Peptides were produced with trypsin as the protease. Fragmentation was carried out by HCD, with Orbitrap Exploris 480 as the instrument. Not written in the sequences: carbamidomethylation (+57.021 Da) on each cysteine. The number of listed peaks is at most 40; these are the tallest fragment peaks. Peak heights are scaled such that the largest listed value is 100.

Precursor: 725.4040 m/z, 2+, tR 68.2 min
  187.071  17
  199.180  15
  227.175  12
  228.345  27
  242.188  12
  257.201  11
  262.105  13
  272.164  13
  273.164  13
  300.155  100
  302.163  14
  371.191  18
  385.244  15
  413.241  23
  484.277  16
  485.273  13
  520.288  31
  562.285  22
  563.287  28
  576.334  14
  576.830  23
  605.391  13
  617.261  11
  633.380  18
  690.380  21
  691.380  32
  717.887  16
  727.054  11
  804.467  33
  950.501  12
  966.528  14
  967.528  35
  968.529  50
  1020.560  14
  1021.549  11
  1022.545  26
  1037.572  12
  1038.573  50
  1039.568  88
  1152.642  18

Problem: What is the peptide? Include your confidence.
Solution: ADLIAYLKKATNE
Estimated probability: 99%
Also possible: none

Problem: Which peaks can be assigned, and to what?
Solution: y(2) at 262.105 | y(5) at 562.285 | y(6) at 690.380 | y(8) at 966.528 | y(9) at 1037.572 | b(2) at 187.071 | b(3) at 300.155 | b(4) at 413.241 | b(5) at 484.277 | a(3) at 272.164 | a(4) at 385.244

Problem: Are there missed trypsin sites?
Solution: Missed cleavages: 2; C-terminal to K8 and K9.

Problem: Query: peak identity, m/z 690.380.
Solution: Peak at m/z 690.380, assigned y(6): the last 6 residues (KKATNE), charge 1+.

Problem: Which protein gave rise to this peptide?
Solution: Cytochrome c, somatic (Cycs, P62897), residues 93 to 105.